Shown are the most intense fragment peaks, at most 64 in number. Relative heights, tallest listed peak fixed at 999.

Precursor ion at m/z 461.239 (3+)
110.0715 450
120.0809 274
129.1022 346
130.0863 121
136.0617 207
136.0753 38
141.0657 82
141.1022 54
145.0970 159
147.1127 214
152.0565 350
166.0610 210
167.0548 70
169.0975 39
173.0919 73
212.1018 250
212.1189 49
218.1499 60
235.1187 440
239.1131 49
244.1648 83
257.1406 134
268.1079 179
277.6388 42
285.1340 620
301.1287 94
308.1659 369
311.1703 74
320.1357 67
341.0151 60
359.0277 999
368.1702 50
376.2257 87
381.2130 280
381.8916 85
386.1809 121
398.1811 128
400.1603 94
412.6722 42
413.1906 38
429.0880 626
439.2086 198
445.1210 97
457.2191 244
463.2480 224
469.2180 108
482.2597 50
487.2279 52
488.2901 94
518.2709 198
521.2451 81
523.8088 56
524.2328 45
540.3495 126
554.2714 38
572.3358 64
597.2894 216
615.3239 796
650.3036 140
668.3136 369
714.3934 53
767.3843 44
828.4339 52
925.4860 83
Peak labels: 147.1127 -> y1 +K, 218.1499 -> y2 +A, 381.2130 -> y3 +Y, 518.2709 -> y4 +H, 615.3239 -> y5 +P, 308.1659 -> y5++, 714.3934 -> y6 +V, 828.4339 -> y7 +N, 925.4860 -> y8 +P, 463.2480 -> y8++, 285.1340 -> b2 +FH, 386.1809 -> b3 +T, 457.2191 -> b4 +A, 554.2714 -> b5 +P, 277.6388 -> b5++, 668.3136 -> b6 +N, 767.3843 -> b7 +V, 129.1022 -> y1-H2O, 130.0863 -> y1-NH3, 368.1702 -> b3-H2O, 439.2086 -> b4-H2O, 650.3036 -> b6-H2O, 257.1406 -> a2, 141.1022 -> internal AP-CO, 145.0970 -> internal TA-CO, 169.0975 -> internal AP, 173.0919 -> internal TA, 212.1018 -> internal PN, 235.1187 -> internal PH, 239.1131 -> internal HT, 301.1287 -> internal HY, 311.1703 -> internal PNV, 398.1811 -> internal PHY, 469.2180 -> internal PHYA, 110.0715 -> immonium H, 120.0809 -> immonium F, 136.0753 -> immonium Y
ID: FHTAPNVPHYAK
Probability correct: 99%
PTMs: none | Matched intensity: 63% | Protein: Methionine aminopeptidase 1 (METAP1, P53582) | Protein positions: 300-311

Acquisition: Organism of origin: Homo sapiens. The sample: run type: fraction series; strain: Hep3B; material: cells; health: hepatocellular carcinoma; method: Q Exactive, data-dependent LC-MS/MS; fraction: fraction 5. Precursors were fragmented using HCD.